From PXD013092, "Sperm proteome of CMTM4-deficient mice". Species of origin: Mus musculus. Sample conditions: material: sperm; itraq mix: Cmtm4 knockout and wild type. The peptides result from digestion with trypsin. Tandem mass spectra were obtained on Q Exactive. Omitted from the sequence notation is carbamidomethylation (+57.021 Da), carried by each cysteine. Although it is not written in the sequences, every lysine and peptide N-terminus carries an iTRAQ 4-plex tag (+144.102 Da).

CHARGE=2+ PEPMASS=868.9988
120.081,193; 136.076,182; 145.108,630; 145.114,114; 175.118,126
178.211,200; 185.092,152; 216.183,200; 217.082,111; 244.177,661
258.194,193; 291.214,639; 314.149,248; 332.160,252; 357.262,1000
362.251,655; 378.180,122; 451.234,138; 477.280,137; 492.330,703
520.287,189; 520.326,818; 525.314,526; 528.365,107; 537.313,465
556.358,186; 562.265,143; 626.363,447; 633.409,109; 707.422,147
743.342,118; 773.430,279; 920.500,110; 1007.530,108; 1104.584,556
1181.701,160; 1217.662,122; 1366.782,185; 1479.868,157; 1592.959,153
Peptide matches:
#1 VLYLPSFFTYAK	99%
PTMs: only the fixed ones; Elemental formula: C82[13C]6H129N15[15N]2O19; Error: +2.2 ppm; Matched intensity: 74%; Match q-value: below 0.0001; Precursor neutral mass: 1735.983 Da; Residues whose order the peaks leave open: none
Labelled peaks: 291.214 (y1), 362.251 (y2), 525.314 (y3), 626.363 (y4), 773.430 (y5), 920.500 (y6), 1007.530 (y7), 1104.584 (y8), 1217.662 (y9), 244.177 (b1), 357.262 (b2), 520.326 (b3), 633.409 (b4), 216.183 (a1), 492.330 (a3), 185.092 (internal PS), 314.149 (internal PSF-18), 332.160 (internal PSF), 743.342 (internal PSFFTY), 120.081 (immonium F), 136.076 (immonium Y), 145.108 (intact tag)